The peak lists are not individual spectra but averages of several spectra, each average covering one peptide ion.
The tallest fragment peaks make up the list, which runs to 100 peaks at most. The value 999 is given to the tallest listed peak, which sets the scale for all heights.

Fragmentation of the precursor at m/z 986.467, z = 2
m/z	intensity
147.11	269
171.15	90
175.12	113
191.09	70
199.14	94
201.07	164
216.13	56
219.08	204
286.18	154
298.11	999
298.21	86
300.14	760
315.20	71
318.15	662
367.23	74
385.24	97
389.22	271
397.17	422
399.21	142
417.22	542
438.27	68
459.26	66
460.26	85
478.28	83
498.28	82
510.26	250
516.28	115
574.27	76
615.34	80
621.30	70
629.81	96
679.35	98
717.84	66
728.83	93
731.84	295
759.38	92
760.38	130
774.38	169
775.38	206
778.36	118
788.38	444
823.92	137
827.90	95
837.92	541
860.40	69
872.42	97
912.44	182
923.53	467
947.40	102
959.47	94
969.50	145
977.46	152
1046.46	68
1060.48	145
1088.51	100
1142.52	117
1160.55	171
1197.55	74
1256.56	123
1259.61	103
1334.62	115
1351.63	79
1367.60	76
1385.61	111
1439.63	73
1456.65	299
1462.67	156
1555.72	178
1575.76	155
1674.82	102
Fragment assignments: y1 = 147.11, internal-VV-CO = 171.15, a2 = 191.09, internal-VV = 199.14, b2-H2O = 201.07, b2 = 219.08, internal-SVV = 286.18, y2 = 298.11, internal-VVV = 298.21, b3-H2O = 300.14, b3 = 318.15, internal-SVVV = 385.24, a4 = 389.22, y3 = 397.17, b4-H2O = 399.21, b4 = 417.22, internal-HQLV = 478.28, b5-H2O = 498.28, y4 = 510.26, b5 = 516.28, y5-NH3 = 621.30, y12²⁺ = 728.83, b13²⁺ = 731.84, y6 = 775.38, y13²⁺ = 778.36, b14²⁺ = 788.38, y14²⁺ = 827.90, b15²⁺ = 837.92, y7 = 912.44, prec-H2O²⁺ = 977.46, y9 = 1142.52, b11 = 1197.55, y10 = 1256.56, b12 = 1334.62, y11-H2O = 1367.60, y11 = 1385.61, y12-NH3 = 1439.63, y12 = 1456.65, b13 = 1462.67, y13 = 1555.72, b14 = 1575.76, b15 = 1674.82
Sequence: MSVVVAENTEHHQLVC[+47.9847]K [high, 99%]
Mods: trioxidation on C16 | Molecular formula: C81H134N24O29S2 | Bonds covered: 14 of 16 | Organism: Escherichia coli | Order not fixed by the main ion series: M1-S2, T9-E10

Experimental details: Species of origin: Escherichia coli. Tandem mass spectra were obtained by HCD.